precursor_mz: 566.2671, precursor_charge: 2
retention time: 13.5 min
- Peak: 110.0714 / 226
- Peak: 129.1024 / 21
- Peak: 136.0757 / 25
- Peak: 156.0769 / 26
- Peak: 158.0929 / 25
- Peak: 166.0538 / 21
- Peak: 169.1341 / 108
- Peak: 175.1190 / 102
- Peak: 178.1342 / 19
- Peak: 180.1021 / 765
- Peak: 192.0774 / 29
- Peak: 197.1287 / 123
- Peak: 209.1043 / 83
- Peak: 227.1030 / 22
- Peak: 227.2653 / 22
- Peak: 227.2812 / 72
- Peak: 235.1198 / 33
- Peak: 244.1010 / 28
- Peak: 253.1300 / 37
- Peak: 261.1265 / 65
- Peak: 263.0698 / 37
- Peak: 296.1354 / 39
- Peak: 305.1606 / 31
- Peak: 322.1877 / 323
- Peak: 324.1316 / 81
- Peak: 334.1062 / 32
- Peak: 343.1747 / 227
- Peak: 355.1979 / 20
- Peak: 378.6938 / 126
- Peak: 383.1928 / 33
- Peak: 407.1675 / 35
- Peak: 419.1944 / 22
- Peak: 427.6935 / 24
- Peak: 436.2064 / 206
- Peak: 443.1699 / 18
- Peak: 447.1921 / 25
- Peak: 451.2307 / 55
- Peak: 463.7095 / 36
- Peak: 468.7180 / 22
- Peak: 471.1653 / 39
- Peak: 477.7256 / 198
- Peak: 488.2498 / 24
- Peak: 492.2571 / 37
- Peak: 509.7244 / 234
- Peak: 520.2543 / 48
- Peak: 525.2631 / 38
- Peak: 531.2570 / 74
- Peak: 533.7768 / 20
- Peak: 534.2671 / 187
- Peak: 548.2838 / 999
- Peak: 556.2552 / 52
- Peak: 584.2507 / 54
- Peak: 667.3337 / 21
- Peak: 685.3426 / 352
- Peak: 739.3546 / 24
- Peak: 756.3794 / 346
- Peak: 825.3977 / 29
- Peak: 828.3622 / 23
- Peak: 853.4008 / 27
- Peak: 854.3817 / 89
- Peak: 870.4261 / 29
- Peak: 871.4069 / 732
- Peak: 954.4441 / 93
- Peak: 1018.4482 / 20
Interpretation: LM(ox)N(deam)AHPEFR
Certainty: high
Modified residues: oxidation on M2 and deamidation on N3 | Molecular formula: C49H74N14O15S | Calculated mass: 1130.5179 Da | Error: +1.6 ppm | Cleavages seen: 8 of 8 | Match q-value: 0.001 | Neutral mass: 1130.520 Da | Order not fixed by the main ion series: none
Ions assigned:
175.1190,y1 +R
322.1877,y2 +F
451.2307,y3 +E
548.2838,y4 +P
685.3426,y5 +H
343.1747,y5^2
756.3794,y6 +A
378.6938,y6^2
871.4069,y7 +N(deam)
436.2064,y7^2
1018.4482,y8 +M(ox)
509.7244,y8^2
261.1265,b2 +LM(ox)
447.1921,b4 +N(deam)A
584.2507,b5 +H
158.0929,y1-NH3
305.1606,y2-NH3
531.2570,y4-NH3
667.3337,y5-H2O
739.3546,y6-NH3
853.4008,y7-H2O
854.3817,y7-NH3
427.6935,y7-NH3^2
954.4441,y8-CH4SO
477.7256,y8-CH4SO^2
197.1287,b2-CH4SO
383.1928,b4-CH4SO
520.2543,b5-CH4SO
419.1944,a4
556.2552,a5
534.2671,parent-CH4SO^2
209.1043,internal-AH
227.1030,internal-PE
235.1198,internal-HP
263.0698,internal-M(ox)N(deam)
324.1316,internal-N(deam)AH
334.1062,internal-M(ox)N(deam)A
471.1653,internal-M(ox)N(deam)AH
110.0714,imm. H

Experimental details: Protease: trypsin. Ion dissociation was performed by HCD.